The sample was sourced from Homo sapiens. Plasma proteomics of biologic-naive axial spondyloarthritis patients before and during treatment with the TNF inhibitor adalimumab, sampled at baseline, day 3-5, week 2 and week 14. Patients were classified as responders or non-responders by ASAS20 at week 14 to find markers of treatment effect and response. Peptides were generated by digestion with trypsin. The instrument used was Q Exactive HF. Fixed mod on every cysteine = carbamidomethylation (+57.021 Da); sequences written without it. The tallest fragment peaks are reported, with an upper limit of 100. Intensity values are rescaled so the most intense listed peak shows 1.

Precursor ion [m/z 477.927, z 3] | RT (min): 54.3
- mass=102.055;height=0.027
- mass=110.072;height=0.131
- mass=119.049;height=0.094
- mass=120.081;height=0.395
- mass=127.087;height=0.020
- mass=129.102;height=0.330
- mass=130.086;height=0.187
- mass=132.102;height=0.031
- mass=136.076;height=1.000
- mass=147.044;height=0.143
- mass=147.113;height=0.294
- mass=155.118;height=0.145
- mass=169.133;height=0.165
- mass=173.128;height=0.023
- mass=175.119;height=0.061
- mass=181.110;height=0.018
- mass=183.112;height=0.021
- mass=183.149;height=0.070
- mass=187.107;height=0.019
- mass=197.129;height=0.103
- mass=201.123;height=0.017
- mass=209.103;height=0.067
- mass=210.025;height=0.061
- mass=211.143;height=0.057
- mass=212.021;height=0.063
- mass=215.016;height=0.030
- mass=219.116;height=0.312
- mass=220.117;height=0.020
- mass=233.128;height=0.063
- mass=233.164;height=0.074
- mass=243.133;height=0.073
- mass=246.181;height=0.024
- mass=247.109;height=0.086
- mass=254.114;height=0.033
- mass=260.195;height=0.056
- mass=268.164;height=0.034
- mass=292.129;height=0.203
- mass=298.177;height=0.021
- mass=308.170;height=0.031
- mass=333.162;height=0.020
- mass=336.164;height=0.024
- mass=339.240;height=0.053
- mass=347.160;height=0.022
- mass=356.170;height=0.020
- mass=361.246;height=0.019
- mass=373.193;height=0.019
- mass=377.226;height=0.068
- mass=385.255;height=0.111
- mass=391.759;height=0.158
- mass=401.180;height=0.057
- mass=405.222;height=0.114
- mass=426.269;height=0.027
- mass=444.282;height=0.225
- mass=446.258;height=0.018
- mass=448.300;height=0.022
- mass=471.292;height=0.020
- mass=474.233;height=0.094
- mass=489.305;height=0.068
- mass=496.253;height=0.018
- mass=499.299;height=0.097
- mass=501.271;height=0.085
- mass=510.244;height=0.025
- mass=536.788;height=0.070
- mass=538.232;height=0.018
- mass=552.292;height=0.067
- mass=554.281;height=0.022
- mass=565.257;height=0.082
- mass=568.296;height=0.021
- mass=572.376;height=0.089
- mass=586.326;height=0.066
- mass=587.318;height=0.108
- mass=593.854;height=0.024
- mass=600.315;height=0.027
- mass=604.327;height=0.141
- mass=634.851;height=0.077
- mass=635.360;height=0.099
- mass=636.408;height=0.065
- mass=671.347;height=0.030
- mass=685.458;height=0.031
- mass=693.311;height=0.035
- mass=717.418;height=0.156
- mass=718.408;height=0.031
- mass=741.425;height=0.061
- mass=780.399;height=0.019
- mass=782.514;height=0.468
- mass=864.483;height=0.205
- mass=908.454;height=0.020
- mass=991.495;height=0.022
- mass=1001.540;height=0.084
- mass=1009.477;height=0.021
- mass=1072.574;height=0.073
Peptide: YPVAHFIDQTLK [confident]
Theoretical neutral mass: 1430.7558 Da
Explained intensity: 46%
Cleavages seen: 11 of 11
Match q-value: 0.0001
Measured neutral mass: 1430.759 Da
Assigned peaks: 147.11 -> y(1), 260.20 -> y(2), 361.25 -> y(3), 489.31 -> y(4), 604.33 -> y(5), 717.42 -> y(6), 864.48 -> y(7), 1001.54 -> y(8), 501.27 -> y(8)²⁺, 1072.57 -> y(9), 536.79 -> y(9)²⁺, 586.33 -> y(10)²⁺, 634.85 -> y(11)²⁺, 568.30 -> b(5), 129.10 -> y(1)-H2O, 130.09 -> y(1)-NH3, 471.29 -> y(4)-H2O, 233.13 -> a(2), 268.16 -> internal PVA, 308.17 -> internal VAH, 356.17 -> internal AHF, 405.22 -> internal PVAH, 552.29 -> internal PVAHF, 110.07 -> immonium H, 120.08 -> immonium F, 136.08 -> immonium Y